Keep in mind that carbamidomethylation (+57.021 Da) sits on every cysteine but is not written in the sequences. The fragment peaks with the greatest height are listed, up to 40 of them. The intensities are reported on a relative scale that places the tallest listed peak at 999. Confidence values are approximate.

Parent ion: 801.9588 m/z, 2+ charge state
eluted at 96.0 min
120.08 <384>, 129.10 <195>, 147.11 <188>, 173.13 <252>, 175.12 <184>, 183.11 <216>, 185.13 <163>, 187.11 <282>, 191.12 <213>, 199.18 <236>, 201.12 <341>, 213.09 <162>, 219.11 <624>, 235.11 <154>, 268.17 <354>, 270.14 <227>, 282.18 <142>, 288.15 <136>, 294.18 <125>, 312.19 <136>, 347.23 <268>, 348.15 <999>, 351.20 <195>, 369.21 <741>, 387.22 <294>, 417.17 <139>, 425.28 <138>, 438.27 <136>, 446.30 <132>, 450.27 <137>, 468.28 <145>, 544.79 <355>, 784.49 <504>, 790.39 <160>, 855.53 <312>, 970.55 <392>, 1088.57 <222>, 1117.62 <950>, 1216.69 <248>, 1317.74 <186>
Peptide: VSVTVFDAPQLVTVK (99%)
Precursor mass error: +0.1 ppm
Share of listed intensity explained: 61%
Protein: C3/C5 convertase (C3, A0A2B4SDG2)
Residues: 913-927
Organism: Stylophora pistillata
Neutral mass: 1601.903 Da
Residues the ladder does not order: V1-S2, P9-L11, T13-V14
Peaks accounted for:
| m/z | ion |
|---|---|
| 120.08 | imm F |
| 129.10 | y1-H2O |
| 147.11 | y1 |
| 173.13 | int. VT-CO |
| 183.11 | int. VT-H2O |
| 187.11 | b2 |
| 201.12 | int. VT |
| 268.17 | b3-H2O |
| 270.14 | int. SVT-H2O |
| 288.15 | int. SVT |
| 347.23 | y3 |
| 369.21 | b4-H2O |
| 387.22 | b4 |
| 438.27 | int. PQLV |
| 446.30 | y4 |
| 468.28 | b5-H2O |
| 784.49 | y7 |
| 855.53 | y8 |
| 970.55 | y9 |
| 1117.62 | y10 |
| 1216.69 | y11 |
| 1317.74 | y12 |

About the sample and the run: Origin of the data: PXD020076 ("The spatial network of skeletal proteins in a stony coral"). The sample analysed here came from Stylophora pistillata. Conditions of this sample: material: skeleton (cleaned skeletal powder); treatment: BS3 cross-linking; extract: EDTA-insoluble skeletal organic matrix. Proteolytic enzyme: trypsin. Note that the instrument was Q Exactive HF.